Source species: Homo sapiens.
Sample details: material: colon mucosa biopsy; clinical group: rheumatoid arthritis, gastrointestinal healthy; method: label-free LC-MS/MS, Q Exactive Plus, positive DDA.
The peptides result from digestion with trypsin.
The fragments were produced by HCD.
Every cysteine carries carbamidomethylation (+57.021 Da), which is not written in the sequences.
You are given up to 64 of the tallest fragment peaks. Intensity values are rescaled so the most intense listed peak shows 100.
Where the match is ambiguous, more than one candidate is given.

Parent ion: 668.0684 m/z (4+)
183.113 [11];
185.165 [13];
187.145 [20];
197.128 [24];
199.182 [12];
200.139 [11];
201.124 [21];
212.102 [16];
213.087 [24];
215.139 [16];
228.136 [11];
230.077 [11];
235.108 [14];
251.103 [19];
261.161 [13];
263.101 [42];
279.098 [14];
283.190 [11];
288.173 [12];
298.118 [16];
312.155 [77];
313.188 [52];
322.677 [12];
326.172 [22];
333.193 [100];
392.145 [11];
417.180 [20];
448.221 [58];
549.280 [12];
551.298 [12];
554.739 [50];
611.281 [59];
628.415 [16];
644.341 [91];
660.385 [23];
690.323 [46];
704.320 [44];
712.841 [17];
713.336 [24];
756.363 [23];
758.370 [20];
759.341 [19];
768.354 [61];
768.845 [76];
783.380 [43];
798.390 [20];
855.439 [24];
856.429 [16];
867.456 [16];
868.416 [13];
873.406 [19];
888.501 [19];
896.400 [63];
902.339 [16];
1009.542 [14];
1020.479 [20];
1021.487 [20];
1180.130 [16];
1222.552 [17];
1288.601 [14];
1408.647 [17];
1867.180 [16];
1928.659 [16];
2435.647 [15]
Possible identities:
#1 YDTEHLHPDLWQIFDNPVDWK as its M+1 isotope, 90%
Elemental formula: C125H170N30O36 | Theoretical neutral mass: 2667.2394 Da | Protein match: Multifunctional procollagen lysine hydroxylase and glycosyltransferase LH3 (PLOD3, O60568) | Position in protein: 521-541 | Taxon: Homo sapiens | Order not shown by the fragments: Y1-D2, T3-L6, P8-D9, D15-N16, P17-V18, W20-K21
Peak identities:
- 251.103: a2
- 279.098: b2
- 312.155: int. PVD
- 322.677: y5++
- 326.172: int. PDL
- 333.193: y2
- 448.221: y3
- 554.739: b9++
- 611.281: b10++
- 644.341: y5
- 704.320: b11++
- 759.341: b6
- 768.354: b12++
- 873.406: y7
- 896.400: b7
- 1020.479: y8
- 1021.487: y8 isotope